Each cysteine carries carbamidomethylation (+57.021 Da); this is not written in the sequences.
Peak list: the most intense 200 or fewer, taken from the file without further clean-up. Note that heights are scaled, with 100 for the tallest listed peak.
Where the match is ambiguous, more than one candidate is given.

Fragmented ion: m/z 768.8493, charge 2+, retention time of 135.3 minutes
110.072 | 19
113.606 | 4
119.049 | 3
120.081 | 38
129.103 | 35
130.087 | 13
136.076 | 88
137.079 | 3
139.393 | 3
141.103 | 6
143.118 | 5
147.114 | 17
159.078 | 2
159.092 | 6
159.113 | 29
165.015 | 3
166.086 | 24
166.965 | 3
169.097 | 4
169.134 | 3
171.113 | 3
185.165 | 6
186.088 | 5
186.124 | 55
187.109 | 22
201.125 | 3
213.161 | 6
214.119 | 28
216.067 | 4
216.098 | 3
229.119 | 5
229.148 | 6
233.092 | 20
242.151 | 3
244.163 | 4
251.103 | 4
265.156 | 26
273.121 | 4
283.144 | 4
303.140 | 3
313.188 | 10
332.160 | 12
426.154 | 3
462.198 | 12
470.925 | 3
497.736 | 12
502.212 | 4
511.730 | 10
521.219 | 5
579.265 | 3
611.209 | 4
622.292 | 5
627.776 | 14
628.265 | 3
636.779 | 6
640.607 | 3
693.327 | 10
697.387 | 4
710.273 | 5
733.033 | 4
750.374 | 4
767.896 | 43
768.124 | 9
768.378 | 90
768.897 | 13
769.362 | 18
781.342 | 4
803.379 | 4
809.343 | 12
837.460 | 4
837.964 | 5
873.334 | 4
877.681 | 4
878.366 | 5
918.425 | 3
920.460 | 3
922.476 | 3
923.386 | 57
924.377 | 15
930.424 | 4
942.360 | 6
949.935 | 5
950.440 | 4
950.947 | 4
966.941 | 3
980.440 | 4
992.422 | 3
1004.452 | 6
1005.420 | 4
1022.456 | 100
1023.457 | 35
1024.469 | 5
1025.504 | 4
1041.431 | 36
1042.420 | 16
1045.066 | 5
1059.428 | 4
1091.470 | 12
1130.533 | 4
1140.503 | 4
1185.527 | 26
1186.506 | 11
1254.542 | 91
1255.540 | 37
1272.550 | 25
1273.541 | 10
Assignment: NVVGDHADDVYSVF - 0.99
Mods: none; Molecular formula: C68H97N17O24; Monoisotopic mass: 1535.6892 Da; Precursor error: -3.4 ppm; Bonds covered: 9 of 13; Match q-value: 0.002; Protein: Carboxylesterase 1F (Ces1f, Q91WU0); Species: Mus musculus; Precursor neutral mass: 1535.684 Da; Peptide ends: one end was not made by the enzyme; Order taken from the database: N1-V2, G4-H6
What each peak is:
- 166.09: y1
- 265.16: y2
- 214.12: b2
- 313.19: b3
- 622.29: b6
- 693.33: b7
- 923.39: b9
- 462.20: b9^2+
- 1022.46: b10
- 511.73: b10^2+
- 1185.53: b11
- 1272.55: b12
- 636.78: b12^2+
- 1004.45: b10-18
- 1005.42: b10-17
- 1254.54: b12-18
- 627.78: b12-18^2+
- 628.27: b12-17^2+
- 186.12: a2
- 159.11: SV-28 internal
- 169.10: SV-18 internal
- 187.11: SV internal
- 233.09: YS-18 internal
- 251.10: YS internal
- 110.07: imm H
- 120.08: imm F
- 136.08: imm Y
- 137.08: imm Y isotope
- 1023.46: b10 isotope
- 1024.47: b10 2nd isotope
- 1255.54: b12-18 isotope

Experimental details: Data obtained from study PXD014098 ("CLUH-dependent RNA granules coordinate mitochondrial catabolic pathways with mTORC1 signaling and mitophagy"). Sample organism: Mus musculus. The sample: material: primary hepatocytes; genotype: liver-specific Cluh knockout. Proteolytic enzyme: trypsin. Mass spectrometer Q Exactive, fragmentation HCD.